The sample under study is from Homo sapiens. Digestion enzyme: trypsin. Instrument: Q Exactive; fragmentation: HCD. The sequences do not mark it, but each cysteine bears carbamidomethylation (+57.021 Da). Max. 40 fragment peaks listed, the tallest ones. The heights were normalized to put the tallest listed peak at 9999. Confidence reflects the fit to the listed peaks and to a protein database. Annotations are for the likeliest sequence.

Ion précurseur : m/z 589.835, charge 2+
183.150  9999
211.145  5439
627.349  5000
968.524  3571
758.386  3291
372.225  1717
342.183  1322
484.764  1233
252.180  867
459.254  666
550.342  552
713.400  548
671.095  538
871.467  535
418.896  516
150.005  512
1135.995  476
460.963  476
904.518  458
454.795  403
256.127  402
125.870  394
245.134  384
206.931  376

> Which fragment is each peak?
m/z 372.225: y3 +PQK
m/z 459.254: y4 +S
m/z 627.349: y6 +PA
m/z 758.386: y7 +M
m/z 871.467: y8 +I
m/z 968.524: y9 +P
m/z 484.764: y9++
m/z 211.145: b2 +PI
m/z 183.150: a2
m/z 245.134: internal IM
m/z 256.127: internal PAS
m/z 342.183: internal PIM

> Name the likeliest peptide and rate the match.
PIPIMPASPQK
Estimated probability: 0.99

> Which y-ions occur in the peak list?
y3, y4, y6, y7, y8 and y9.

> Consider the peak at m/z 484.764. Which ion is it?
The peak at m/z 484.764 is the ion y9++, which here means the last 9 residues (PIMPASPQK), charge 2+.